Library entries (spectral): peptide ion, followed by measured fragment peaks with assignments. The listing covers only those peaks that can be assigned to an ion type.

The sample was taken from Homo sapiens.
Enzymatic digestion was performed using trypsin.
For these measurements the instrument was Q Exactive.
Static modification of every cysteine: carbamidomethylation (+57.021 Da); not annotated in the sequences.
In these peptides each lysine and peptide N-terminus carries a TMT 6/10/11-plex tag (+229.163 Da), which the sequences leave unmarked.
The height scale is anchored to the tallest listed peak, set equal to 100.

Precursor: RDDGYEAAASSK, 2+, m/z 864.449
136.075	7	immonium Y
230.170	100	whole tag
376.275	13	y1+
386.270	17	b1+
463.309	13	y2+
484.270	6	b2-NH3+
501.296	9	b2+
550.338	14	y3+
599.297	21	b3-NH3+
616.323	40	b3+
621.376	16	y4+
763.447	10	y6+
855.438	6	precursor-H2O++
855.937	13	precursor-NH3++
948.424	12	b6-NH3+
965.452	12	b6+
1019.460	9	b7-NH3+
1036.489	7	b7+
1090.491	7	b8-NH3+
1112.579	14	y9+
Confidence: 0.99

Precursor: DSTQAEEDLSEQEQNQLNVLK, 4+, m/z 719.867
173.091	7	int. AE-CO
183.112	10	int. LS-H2O
189.086	5	int. ST
199.071	12	int. SE-H2O
201.086	18	int. AE
201.122	12	int. LS
217.081	13	int. SE
227.065	10	int. ED-H2O
229.118	6	int. DL
230.170	47	whole tag
240.097	21	int. EQ-H2O
243.108	8	int. QN
245.076	13	int. ED
258.108	16	int. EQ
345.196	12	b1+
356.108	9	int. EED-H2O
371.166	9	int. QNQ
374.117	5	int. EED
376.274	83	y1+
432.229	12	b2+
474.182	6	int. SEQE
489.358	100	y2+
505.281	9	a3+
515.265	16	b3-H2O+
533.275	30	b3+
588.427	28	y3+
633.338	18	a4+
643.325	7	b4-H2O+
661.333	66	b4+
685.441	5	y4-NH3+
702.469	38	y4+
704.378	9	a5+
732.370	51	b5+
815.553	11	y5+
861.412	27	b6+
990.448	8	b7+
1057.653	5	y7+
1105.481	51	b8+
Confidence: 0.99

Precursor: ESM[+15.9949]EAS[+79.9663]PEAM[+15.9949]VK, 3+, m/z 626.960
230.170	74	whole tag
331.217	7	a1+
359.213	18	b1+
376.275	100	y1+
418.249	7	a2+
428.235	8	b2-H2O+
446.244	32	b2+
475.344	69	y2+
529.281	26	b3-CH4SO+
558.380	42	y3-CH4SO+
593.279	28	b3+
622.379	15	y3+
629.418	49	y4-CH4SO+
658.323	54	b4-CH4SO+
693.416	11	y4+
694.326	13	a4+
722.322	31	b4+
729.363	9	b5-CH4SO+
758.461	14	y5-CH4SO+
793.360	6	b5+
862.378	16	b6-H3PO4+
Confidence: 0.99